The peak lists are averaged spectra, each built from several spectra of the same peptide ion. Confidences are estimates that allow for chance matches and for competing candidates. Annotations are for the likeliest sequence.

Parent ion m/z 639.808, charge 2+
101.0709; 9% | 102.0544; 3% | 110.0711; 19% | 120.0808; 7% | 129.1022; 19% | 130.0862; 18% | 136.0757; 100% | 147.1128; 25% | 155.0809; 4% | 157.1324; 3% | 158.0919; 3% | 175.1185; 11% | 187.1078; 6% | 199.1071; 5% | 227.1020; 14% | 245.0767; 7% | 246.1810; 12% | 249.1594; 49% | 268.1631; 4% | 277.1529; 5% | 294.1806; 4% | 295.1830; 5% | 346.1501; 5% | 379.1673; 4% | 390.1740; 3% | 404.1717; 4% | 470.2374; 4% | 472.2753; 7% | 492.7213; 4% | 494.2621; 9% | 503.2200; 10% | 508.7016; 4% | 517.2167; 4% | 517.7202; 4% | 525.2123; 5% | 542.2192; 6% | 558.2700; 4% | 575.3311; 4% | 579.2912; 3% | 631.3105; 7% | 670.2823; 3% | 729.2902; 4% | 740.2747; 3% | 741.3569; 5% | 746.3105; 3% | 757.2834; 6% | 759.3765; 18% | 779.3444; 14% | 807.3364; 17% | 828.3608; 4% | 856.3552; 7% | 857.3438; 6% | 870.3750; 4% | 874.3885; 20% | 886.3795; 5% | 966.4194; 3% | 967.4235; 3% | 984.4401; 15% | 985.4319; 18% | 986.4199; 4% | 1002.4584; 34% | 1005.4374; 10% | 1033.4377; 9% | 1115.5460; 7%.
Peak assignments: y1 +K = 147.1128 | y2 +V = 246.1810 | y4 +PE[+21.9819] = 494.2621 | y5 +H = 631.3105 | y6 +Q = 759.3765 | y7 +D = 874.3885 | y8 +Q = 1002.4584 | y9 +I = 1115.5460 | y9²⁺ = 558.2700 | b2 +YI = 277.1529 | b8 = 1033.4377 | b8²⁺ = 517.2167 | y1-H2O = 129.1022 | y1-NH3 = 130.0862 | y6-H2O = 741.3569 | y8-H2O = 984.4401 | y8-NH3 = 985.4319 | y8-H2O²⁺ = 492.7213 | b4-NH3 = 503.2200 | b8-NH3²⁺ = 508.7016 | a2 = 249.1594 | a8 = 1005.4374 | immonium Q = 101.0709 | immonium H = 110.0711 | immonium Y = 136.0757 | b8²⁺ isotope = 517.7202 | y8-NH3 isotope = 986.4199
Sequence: YIQDQHPEVK and a sodium ion in place of a proton (+21.982 Da), position not fixed by the fragments
Confidence in the match: 99%
From protein: ABC transporter arginine-binding protein 1 (artJ, P30860); Residues: 140-149; Organism: Escherichia coli

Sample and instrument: Source species: Escherichia coli. The spectra were recorded with HCD fragmentation.